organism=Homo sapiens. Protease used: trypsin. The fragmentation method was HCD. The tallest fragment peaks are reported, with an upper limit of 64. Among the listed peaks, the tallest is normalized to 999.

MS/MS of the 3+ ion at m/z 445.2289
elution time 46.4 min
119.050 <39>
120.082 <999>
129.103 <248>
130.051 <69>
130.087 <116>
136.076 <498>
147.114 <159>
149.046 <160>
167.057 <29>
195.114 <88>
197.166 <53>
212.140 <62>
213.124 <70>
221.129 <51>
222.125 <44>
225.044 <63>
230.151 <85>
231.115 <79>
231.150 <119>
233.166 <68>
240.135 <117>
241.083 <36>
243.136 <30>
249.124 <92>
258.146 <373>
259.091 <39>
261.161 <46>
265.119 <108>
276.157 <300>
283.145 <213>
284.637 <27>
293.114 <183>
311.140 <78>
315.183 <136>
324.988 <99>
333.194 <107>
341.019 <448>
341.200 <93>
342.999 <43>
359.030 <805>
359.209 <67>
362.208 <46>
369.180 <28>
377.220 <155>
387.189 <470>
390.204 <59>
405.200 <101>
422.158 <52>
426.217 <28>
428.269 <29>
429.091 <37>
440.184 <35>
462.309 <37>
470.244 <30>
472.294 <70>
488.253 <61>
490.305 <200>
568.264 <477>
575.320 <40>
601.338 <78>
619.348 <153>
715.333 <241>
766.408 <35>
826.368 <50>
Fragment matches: 147.11 is y1, 276.16 is y2, 405.20 is y3, 568.26 is y4, 284.64 is y4^2, 715.33 is y5, 230.15 is b2, 377.22 is b3, 490.31 is b4, 619.35 is b5, 129.10 is y1-H2O, 130.09 is y1-NH3, 258.15 is y2-H2O, 387.19 is y3-H2O, 826.37 is y6-H2O, 212.14 is b2-H2O, 213.12 is b2-NH3, 359.21 is b3-H2O, 472.29 is b4-H2O, 601.34 is b5-H2O, 462.31 is a4, 221.13 is internal-TF-CO, 231.12 is internal-TF-H2O, 233.17 is internal-FL-CO, 243.14 is internal-LE, 249.12 is internal-TF, 261.16 is internal-FL, 265.12 is internal-YE-CO, 283.15 is internal-FY-CO, 293.11 is internal-YE, 311.14 is internal-FY, 362.21 is internal-TFL, 390.20 is internal-FLE, 422.16 is internal-YEE, 440.18 is internal-EFY, 120.08 is imm. F, 136.08 is imm. Y
Peptide: KTFLEFYEEK (prob. 99%)
Elemental formula: C64H92N12O19 | Theoretical neutral mass: 1332.6602 Da | Error: +3.5 ppm | Bond coverage: 8 of 9 | From protein: mRNA cap guanine-N(7) methyltransferase (RNMT, O43148) | Location: 393-402 | Precursor neutral mass: 1332.665 Da | Order taken from the database: K1-T2